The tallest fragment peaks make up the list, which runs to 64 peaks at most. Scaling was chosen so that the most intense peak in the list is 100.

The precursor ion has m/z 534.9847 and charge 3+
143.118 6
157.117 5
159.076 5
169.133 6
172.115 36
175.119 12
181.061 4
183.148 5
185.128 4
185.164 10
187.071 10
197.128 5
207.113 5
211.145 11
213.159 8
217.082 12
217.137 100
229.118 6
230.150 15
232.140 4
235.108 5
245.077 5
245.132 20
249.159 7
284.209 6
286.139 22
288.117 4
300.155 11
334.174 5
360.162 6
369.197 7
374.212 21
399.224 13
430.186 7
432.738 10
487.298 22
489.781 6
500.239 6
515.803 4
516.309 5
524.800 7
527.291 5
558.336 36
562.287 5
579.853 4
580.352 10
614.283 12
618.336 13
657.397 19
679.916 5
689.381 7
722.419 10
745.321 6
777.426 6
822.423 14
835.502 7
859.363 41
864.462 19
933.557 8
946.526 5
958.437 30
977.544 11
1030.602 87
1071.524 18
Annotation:
175.119  y1 +R
374.212  y3 +AQ
487.298  y4 +L
558.336  y5 +A
657.397  y6 +V
933.557  y8 +LY
1030.602  y9 +P
515.803  y9²⁺
579.853  y10²⁺ +K
679.916  y12²⁺ +VT
245.132  b2 +MI
946.526  b8
217.137  a2
183.148  int. PL-CO
185.128  int. AL
185.164  int. IV-CO
211.145  int. PL
213.159  int. IV
230.150  int. TK
334.174  int. YVA
Shortlist:
1) MIVTKPLYVALAQR: high, 99%
Formula: C74H127N19O18S
Explained intensity: 47%
Probable second peptide in the scan: MLDAVLVNMNMHGR (3+), giving y2 232.140, y3 369.197, y4 500.239, y5 614.283, y6 745.321, y7 859.363, y8 958.437

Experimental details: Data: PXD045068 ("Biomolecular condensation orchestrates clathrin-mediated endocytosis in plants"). Source species: Arabidopsis thaliana. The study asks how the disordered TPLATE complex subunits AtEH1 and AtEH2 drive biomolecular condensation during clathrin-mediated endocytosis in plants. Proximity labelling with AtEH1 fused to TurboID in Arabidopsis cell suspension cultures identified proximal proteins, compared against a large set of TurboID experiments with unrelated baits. PSB-D Arabidopsis cell suspension cultures expressing AtEH1-linker-TurboID; biotinylated proteins streptavidin-enriched and digested; LC-MS/MS on Q Exactive; Mascot search; enrichment scored against unrelated-bait TurboID datasets. Sample conditions: strain: PSB-D; material: cell suspension culture. The digest was prepared with trypsin. Instrument used: Q Exactive.